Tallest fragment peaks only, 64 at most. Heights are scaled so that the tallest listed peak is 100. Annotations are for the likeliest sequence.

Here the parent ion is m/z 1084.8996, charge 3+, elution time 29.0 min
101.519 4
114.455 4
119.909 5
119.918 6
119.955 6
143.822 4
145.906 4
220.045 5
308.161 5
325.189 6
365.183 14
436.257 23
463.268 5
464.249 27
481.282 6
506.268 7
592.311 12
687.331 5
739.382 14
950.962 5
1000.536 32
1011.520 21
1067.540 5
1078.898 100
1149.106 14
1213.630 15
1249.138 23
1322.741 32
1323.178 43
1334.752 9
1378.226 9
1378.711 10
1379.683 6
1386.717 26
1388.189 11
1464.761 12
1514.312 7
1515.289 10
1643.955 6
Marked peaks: 1011.520 y11; 506.268 y11^2; 1334.752 y14 +PIL; 1000.536 y20^2; 1149.106 y23^2 +EPA; 1213.630 y24^2 +E; 1249.138 y25^2 +A; 1386.717 y27^2 +QF; 1464.761 y29^2 +GV; 1514.312 y30^2 +V; 325.189 b3 +QPV; 481.282 b5 +GV; 308.161 b3-NH3; 365.183 b4-NH3; 463.268 b5-H2O; 464.249 b5-NH3; 592.311 b6-NH3; 739.382 b7-NH3; 1067.540 b10-H2O; 950.962 b18-H2O^2; 1078.898 parent-H2O^3
Putative peptide: QPVGVQFAEEPAPPERGEPILPAEGSLAGGPR (prob. 0.90)
Modified residues: none
Chemical formula: C144H226N40O46
Precursor mass error: +6.0 ppm
Bonds covered: 9 of 31
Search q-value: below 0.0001
Organism: Acididesulfobacillus acetoxydans
Residues whose order the peaks leave open: Q1-P2, G4-V5, Q6-F7, E10-A12, P13-E18, P19-L21, P22-R32

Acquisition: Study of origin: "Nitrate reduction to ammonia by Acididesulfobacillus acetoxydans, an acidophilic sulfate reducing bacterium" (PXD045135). The sample was taken from Acididesulfobacillus acetoxydans. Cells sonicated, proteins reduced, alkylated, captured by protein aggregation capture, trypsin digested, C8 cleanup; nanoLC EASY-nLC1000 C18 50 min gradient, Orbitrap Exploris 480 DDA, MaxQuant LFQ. The proteins underwent trypsin digestion. Peptides were fragmented with HCD and the spectra were recorded on Orbitrap Exploris 480.